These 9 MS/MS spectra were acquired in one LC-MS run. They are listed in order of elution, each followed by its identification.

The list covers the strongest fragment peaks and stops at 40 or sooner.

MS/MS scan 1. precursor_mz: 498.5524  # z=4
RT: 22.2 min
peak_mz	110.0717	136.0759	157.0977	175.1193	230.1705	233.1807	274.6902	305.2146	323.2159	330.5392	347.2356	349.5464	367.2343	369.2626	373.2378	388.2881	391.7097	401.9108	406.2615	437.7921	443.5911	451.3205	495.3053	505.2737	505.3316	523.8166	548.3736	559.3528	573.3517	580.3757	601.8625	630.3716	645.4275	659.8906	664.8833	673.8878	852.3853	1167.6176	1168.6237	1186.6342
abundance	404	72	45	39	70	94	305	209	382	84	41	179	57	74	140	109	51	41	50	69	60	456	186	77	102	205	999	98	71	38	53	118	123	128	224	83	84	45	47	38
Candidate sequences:
1. [TMTpro]-K[TMTpro]HN[Deamidated]GVGGSPPK[TMTpro] (prob. 0.99)
Monoisotopic mass: 1990.1781 Da
Share of listed intensity explained: 74%
Bond coverage: 10 of 10
Observed mass: 1990.180 Da
Order not fixed by the main ion series: none
Ions assigned: imm. H at 110.0717; int. GV at 157.0977; y2++ at 274.6902; tag ion at 305.2146; y3++ at 323.2159; b3+++ at 330.5392; b4+++ at 349.5464; b1++ at 369.2626; b2++ at 437.7921; y1 at 451.3205; b3++ at 495.3053; b4++ at 523.8166; y2 at 548.3736; b5++ at 573.3517; b6++ at 601.8625; b7++ at 630.3716; y3 at 645.4275; b8-H2O++ at 664.8833; b8++ at 673.8878

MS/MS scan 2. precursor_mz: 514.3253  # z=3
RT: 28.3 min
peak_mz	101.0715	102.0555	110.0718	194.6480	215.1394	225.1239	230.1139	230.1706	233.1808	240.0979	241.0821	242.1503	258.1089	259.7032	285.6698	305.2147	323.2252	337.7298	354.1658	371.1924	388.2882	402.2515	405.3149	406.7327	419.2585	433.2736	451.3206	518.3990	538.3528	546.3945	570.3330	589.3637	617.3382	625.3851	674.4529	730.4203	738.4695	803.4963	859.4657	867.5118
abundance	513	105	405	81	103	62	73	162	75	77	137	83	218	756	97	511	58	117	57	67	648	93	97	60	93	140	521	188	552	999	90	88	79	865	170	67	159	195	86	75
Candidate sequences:
1. K[TMTpro]LQELSSK[TMTpro] (prob. 0.85)
2. [TMTpro]-KLQELSSK[TMTpro] (prob. 0.05)
Monoisotopic mass: 1539.9481 Da
Share of listed intensity explained: 63%
Bond coverage: 6 of 7
Observed mass: 1539.954 Da
Order not fixed by the main ion series: K1-L2
Ions assigned for the first candidate: imm. Q at 101.0715; imm. E at 102.0555; int. QE-CO at 230.1139; int. QE-H2O at 240.0979; int. LQ at 242.1503; int. QE at 258.1089; tag ion at 305.2147; b3++ at 337.7298; int. LQE at 371.1924; b4++ at 402.2515; a1 at 405.3149; y1 at 451.3206; a2 at 518.3990; y2 at 538.3528; b2 at 546.3945; y3 at 625.3851; b3 at 674.4529; y4 at 738.4695; b4 at 803.4963; y5 at 867.5118

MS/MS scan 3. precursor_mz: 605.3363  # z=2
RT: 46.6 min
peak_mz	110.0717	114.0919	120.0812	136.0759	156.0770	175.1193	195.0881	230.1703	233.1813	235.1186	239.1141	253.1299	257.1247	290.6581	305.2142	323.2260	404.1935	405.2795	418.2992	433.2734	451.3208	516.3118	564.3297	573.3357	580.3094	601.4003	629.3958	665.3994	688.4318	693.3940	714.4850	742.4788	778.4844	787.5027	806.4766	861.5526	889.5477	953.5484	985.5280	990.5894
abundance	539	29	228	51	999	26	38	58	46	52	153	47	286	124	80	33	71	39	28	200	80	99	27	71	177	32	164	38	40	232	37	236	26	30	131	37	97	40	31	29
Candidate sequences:
1. [TMTpro]-QM[Oxidation]LLFTH (prob. 0.99)
Monoisotopic mass: 1208.6548 Da
Share of listed intensity explained: 82%
Bond coverage: 6 of 6
Observed mass: 1208.658 Da
Order not fixed by the main ion series: none
Ions assigned: imm. H at 110.0717; imm. F at 120.0812; y1 at 156.0770; y2-H2O at 239.1141; y2 at 257.1247; tag ion at 305.2142; y3 at 404.1935; a1 at 405.2795; b1 at 433.2734; b2-CH4SO at 516.3118; prec-CH4SO++ at 573.3357; b2 at 580.3094; b3-CH4SO at 629.3958; a3 at 665.3994; b3 at 693.3940; b4-CH4SO at 742.4788; a4 at 778.4844; b4 at 806.4766; b5-CH4SO at 889.5477; b5 at 953.5484; b6-CH4SO at 990.5894

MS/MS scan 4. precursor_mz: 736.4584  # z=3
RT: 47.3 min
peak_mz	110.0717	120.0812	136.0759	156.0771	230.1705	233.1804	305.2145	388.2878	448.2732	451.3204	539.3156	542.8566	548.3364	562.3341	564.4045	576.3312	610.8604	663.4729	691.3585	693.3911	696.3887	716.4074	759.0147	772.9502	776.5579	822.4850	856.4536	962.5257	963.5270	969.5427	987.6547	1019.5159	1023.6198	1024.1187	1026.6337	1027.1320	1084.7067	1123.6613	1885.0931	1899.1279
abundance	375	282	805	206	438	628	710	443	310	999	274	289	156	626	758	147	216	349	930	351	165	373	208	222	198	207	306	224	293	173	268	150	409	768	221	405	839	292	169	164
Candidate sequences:
1. [TMTpro]-E[Methyl]QDK[TMTpro]PPNLVLK[TMTpro] (prob. 0.90)
Monoisotopic mass: 2206.3507 Da
Share of listed intensity explained: 53%
Bond coverage: 9 of 10
Observed mass: 2206.353 Da
Order not fixed by the main ion series: P6-N7
Ions assigned: tag ion at 305.2145; b1 at 448.2732; y1 at 451.3204; y7++ at 542.8566; a2 at 548.3364; b4++ at 562.3341; y2 at 564.4045; b2 at 576.3312; b5++ at 610.8604; y3 at 663.4729; b3 at 691.3585; b7++ at 716.4074; y8++ at 759.0147; b8++ at 772.9502; y4 at 776.5579; b9++ at 822.4850; y6 at 987.6547; y7 at 1084.7067; b4 at 1123.6613

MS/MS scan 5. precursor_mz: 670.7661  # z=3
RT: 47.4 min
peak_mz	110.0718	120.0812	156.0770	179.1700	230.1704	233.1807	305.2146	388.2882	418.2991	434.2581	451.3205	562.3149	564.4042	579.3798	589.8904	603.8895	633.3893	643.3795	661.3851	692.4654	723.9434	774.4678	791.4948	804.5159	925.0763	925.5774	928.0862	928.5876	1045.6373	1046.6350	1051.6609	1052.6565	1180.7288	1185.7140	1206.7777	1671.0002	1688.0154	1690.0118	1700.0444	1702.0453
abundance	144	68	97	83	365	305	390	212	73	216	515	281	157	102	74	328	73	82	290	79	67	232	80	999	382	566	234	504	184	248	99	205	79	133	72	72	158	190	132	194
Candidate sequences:
1. [TMTpro]-EGAVLK[TMTpro]PE[Methyl]LK[TMTpro] (prob. 0.90)
Monoisotopic mass: 2009.2706 Da
Share of listed intensity explained: 42%
Bond coverage: 7 of 9
Observed mass: 2009.276 Da
Order not fixed by the main ion series: G2-A3, P7-E8
Ions assigned: tag ion at 305.2146; b1 at 434.2581; y1 at 451.3205; b3 at 562.3149; y2 at 564.4042; b6++ at 603.8895; a4 at 633.3893; b4-H2O at 643.3795; b4 at 661.3851; b8++ at 723.9434; b5 at 774.4678; y4 at 804.5159; b6 at 1206.7777

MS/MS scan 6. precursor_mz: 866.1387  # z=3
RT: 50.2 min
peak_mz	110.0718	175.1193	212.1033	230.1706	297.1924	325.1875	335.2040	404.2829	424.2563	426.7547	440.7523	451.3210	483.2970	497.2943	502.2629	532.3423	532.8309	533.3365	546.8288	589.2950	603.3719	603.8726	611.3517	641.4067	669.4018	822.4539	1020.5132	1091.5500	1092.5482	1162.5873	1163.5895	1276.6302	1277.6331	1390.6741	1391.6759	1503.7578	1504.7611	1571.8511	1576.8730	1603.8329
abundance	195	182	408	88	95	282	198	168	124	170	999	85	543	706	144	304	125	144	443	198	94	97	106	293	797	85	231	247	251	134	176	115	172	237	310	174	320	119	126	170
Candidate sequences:
1. [TMTpro]-VAGHPNIVINNAAGNFISPTER at M+1 (prob. 0.90)
Monoisotopic mass: 2594.3890 Da
Share of listed intensity explained: 81%
Bond coverage: 14 of 21
Observed mass: 2595.394 Da (M+1 peak)
Order not fixed by the main ion series: A2-G3, P5-N6, G14-I17, P19-E21
Ions assigned: imm. H at 110.0718; y1 at 175.1193; int. PN at 212.1033; int. PNI at 325.1875; b4++ at 335.2040; b1 at 404.2829; int. PNIV at 424.2563; b6++ at 440.7523; b7++ at 497.2943; y4 at 502.2629; b3 at 532.3423; b8++ at 546.8288; y5 at 589.2950; b9++ at 603.3719; b9++ 13C at 603.8726; a4 at 641.4067; b4 at 669.4018; y9 at 1020.5132; y10 at 1091.5500; y10 13C at 1092.5482; y11 at 1162.5873; y11 13C at 1163.5895; y12 at 1276.6302; y12 13C at 1277.6331; y13 at 1390.6741; y13 13C at 1391.6759; y14 at 1503.7578; y14 13C at 1504.7611

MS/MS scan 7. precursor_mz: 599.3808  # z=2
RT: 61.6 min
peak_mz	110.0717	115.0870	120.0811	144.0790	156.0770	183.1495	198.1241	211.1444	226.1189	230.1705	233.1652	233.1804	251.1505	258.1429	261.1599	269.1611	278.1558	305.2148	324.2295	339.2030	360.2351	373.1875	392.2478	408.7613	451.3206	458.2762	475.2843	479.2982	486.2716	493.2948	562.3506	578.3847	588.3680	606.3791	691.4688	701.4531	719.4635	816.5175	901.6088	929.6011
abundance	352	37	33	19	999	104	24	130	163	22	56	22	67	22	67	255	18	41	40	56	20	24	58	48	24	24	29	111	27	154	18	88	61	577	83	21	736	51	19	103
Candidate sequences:
1. [TMTpro]-STLIPILH (prob. 0.99)
Monoisotopic mass: 1196.7453 Da
Share of listed intensity explained: 85%
Bond coverage: 7 of 7
Observed mass: 1196.747 Da
Order not fixed by the main ion series: none
Ions assigned: imm. H at 110.0717; y1 at 156.0770; int. IP-CO at 183.1495; int. IP at 211.1444; y2-H2O at 251.1505; y2 at 269.1611; tag ion at 305.2148; int. LIP at 324.2295; b1 at 392.2478; b2-H2O at 475.2843; y4 at 479.2982; b2 at 493.2948; a3 at 578.3847; b3-H2O at 588.3680; b3 at 606.3791; a4 at 691.4688; b4-H2O at 701.4531; b4 at 719.4635; b5 at 816.5175; a6 at 901.6088; b6 at 929.6011

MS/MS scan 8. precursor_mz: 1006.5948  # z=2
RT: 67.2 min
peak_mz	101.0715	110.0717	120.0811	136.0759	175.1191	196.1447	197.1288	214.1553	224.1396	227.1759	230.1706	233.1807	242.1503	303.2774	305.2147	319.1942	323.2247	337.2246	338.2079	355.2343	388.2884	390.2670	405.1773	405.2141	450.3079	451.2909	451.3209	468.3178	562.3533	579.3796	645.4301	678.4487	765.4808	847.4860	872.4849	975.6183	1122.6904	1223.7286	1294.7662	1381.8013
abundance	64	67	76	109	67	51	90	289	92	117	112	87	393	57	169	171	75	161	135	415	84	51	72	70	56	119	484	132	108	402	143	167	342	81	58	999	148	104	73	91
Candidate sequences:
1. QILLYSATFPLSVQK[TMTpro] (prob. 0.99)
Monoisotopic mass: 2011.1679 Da
Share of listed intensity explained: 81%
Bond coverage: 12 of 14
Observed mass: 2011.175 Da
Order not fixed by the main ion series: Q1-I2, P10-L11
Ions assigned: a1 at 101.0715; imm. F at 120.0811; imm. Y at 136.0759; a2 at 214.1553; b2-H2O at 224.1396; int. IL at 227.1759; b2 at 242.1503; tag ion at 305.2147; b3-H2O at 337.2246; b3-NH3 at 338.2079; b3 at 355.2343; b4-H2O at 450.3079; b4-NH3 at 451.2909; y1 at 451.3209; b4 at 468.3178; y2-NH3 at 562.3533; y2 at 579.3796; y3 at 678.4487; y4 at 765.4808; b8-H2O at 872.4849; y6 at 975.6183; y7 at 1122.6904; y8 at 1223.7286; y9 at 1294.7662; y10 at 1381.8013

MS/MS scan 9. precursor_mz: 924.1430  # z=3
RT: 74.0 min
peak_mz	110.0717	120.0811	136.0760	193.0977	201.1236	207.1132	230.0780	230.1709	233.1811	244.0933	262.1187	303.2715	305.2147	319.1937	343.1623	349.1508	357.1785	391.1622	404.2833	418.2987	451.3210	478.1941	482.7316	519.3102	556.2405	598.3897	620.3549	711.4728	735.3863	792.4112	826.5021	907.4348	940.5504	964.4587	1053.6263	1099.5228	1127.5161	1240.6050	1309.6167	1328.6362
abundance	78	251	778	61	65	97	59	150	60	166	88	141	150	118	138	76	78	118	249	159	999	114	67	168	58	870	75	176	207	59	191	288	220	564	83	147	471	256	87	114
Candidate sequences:
1. [TMTpro]-VDTDGN[Deamidated]GYISFNELNDLFK[TMTpro] (prob. 0.99)
Monoisotopic mass: 2769.3994 Da
Share of listed intensity explained: 87%
Bond coverage: 15 of 18
Observed mass: 2769.407 Da
Order not fixed by the main ion series: S10-E13
Ions assigned: imm. F at 120.0811; imm. Y at 136.0760; int. IS at 201.1236; int. ND at 230.0780; int. NE at 244.0933; int. FN at 262.1187; tag ion at 305.2147; int. LND at 343.1623; int. SFN at 349.1508; int. NEL at 357.1785; int. FNE at 391.1622; b1 at 404.2833; y1 at 451.3210; int. SFNE at 478.1941; b2 at 519.3102; y2 at 598.3897; b3 at 620.3549; y3 at 711.4728; b4 at 735.3863; b5 at 792.4112; y4 at 826.5021; b6 at 907.4348; y5 at 940.5504; b7 at 964.4587; y6 at 1053.6263; a8 at 1099.5228; b8 at 1127.5161; b9 at 1240.6050; b10-H2O at 1309.6167

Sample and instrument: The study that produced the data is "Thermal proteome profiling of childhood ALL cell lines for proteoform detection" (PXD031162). Derived from Homo sapiens. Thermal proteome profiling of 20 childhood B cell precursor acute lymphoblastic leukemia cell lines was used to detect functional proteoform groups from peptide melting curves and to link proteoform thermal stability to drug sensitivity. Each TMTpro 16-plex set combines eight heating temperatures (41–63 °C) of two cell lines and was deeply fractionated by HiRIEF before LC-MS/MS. Cleavage enzyme: trypsin. Spectra from Q Exactive HF, fragmentation method HCD.